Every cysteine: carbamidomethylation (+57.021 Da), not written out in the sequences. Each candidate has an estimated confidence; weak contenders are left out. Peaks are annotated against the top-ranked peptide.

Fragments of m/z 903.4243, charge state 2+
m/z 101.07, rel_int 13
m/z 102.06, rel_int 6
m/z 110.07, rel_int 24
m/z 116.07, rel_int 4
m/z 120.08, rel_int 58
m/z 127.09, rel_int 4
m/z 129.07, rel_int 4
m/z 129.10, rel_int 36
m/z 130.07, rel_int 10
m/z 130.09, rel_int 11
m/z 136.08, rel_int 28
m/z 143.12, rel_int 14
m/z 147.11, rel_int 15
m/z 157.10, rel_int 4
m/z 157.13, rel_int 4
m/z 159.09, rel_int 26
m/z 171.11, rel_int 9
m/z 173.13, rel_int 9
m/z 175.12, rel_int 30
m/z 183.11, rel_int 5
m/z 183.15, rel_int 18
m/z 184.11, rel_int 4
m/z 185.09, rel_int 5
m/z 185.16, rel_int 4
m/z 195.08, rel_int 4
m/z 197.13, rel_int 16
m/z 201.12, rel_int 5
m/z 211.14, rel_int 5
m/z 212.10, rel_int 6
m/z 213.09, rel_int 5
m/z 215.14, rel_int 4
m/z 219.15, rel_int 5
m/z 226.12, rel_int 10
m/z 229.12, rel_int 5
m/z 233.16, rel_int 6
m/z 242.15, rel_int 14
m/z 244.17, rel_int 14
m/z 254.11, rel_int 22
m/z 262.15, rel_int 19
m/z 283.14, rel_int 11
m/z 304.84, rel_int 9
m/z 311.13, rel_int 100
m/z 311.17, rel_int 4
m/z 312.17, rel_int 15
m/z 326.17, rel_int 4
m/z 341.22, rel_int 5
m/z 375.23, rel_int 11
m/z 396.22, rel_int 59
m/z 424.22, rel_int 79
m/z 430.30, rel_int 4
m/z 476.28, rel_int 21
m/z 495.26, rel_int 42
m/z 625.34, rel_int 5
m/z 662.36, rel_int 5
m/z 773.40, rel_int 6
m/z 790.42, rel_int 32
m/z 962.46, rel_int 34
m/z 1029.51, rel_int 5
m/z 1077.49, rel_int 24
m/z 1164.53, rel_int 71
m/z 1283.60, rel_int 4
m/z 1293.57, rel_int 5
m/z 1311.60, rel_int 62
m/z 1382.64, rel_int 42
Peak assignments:
101.07,immonium Q
120.08,immonium F
129.07,internal-AG
143.12,internal-GL-CO
159.09,immonium W
171.11,internal-GL
173.13,internal-LS-CO
175.12,y1
183.11,internal-LS-H2O
197.13,internal-TL-H2O
201.12,internal-LS
215.14,internal-TL
226.12,a3
242.15,internal-AGL
254.11,b3
262.15,y2
283.14,a4
311.13,b4
375.23,y3
396.22,a5
424.22,b5
476.28,y4
495.26,b6
662.36,y5
790.42,y6
962.46,y8
1077.49,y9
1164.53,y10
1293.57,y11-H2O
1311.60,y11
1382.64,y12
What it could be:
  (pyro)-QAAGLAFSDGDQWTLSR (almost certain, 99%)
Mods: cyclisation to pyroglutamate on the N-terminus; Elemental formula: C79H116N22O27; Precursor mass error: -2.2 ppm; Intensity explained: 75%; Backbone bonds with an ion: 13 of 16; Measured neutral mass: 1804.834 Da

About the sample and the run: Species sampled: Homo sapiens. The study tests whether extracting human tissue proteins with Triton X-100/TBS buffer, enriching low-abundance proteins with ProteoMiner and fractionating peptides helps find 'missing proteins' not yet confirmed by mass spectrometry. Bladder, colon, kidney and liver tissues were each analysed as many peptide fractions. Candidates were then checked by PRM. Peptides were fragmented with HCD.